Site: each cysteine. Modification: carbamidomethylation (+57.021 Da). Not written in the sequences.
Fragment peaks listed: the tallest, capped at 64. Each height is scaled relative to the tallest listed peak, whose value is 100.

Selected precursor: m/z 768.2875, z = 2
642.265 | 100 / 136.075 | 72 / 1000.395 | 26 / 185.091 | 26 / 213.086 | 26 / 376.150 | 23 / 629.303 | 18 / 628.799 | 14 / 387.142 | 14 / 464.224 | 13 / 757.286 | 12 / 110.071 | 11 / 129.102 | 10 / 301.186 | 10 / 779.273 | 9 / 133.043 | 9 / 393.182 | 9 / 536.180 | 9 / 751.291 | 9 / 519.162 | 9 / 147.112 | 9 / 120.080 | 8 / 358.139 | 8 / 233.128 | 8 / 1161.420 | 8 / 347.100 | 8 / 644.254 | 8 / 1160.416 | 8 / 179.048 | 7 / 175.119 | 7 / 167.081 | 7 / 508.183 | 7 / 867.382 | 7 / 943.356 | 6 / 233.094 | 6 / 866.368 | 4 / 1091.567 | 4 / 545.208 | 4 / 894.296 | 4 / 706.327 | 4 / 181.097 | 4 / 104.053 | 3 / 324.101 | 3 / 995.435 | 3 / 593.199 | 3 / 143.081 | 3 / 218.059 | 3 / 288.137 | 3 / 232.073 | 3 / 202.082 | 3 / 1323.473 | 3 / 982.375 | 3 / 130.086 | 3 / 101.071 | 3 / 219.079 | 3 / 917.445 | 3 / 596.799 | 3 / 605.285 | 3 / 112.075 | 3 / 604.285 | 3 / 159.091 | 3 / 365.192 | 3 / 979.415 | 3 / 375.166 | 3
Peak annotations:
179.048,y1
387.142,y3
545.208,y5
642.265,y6
757.286,y7
943.356,y8
1000.395,y9
1160.416,y10
1323.473,y11
213.086,b2
376.150,b3
536.180,b4
593.199,b5
779.273,b6
894.296,b7
232.073,y2-H2O
982.375,y9-H2O
358.139,b3-H2O
185.091,a2
508.183,a4
218.059,int(CG)
324.101,int(YC)
393.182,int(PGTH)
464.224,int(PGTHA)
519.162,int(CGWD)
110.071,immonium H
133.043,immonium C(cam)
136.075,immonium Y
159.091,immonium W
1161.420,y10 M+1
Likeliest peptide: DPYCGWDPGTHAC
Conf.: 0.99
PTMs: only the fixed ones; Calculated mass: 1534.5605 Da; Explained intensity: 70%; Protein match: Semaphorin-4G (SEMA4G, Q9NTN9); Residues: 522-534; Precursor neutral mass: 1534.560 Da; Residues the ladder does not order: D1-P2, G9-T10, H11-A12

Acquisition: Sample organism: Homo sapiens. Sample details: material: colorectal tissue, microdissected cells (FFPE); clinical group: normal mucosa. The fragments were produced by HCD.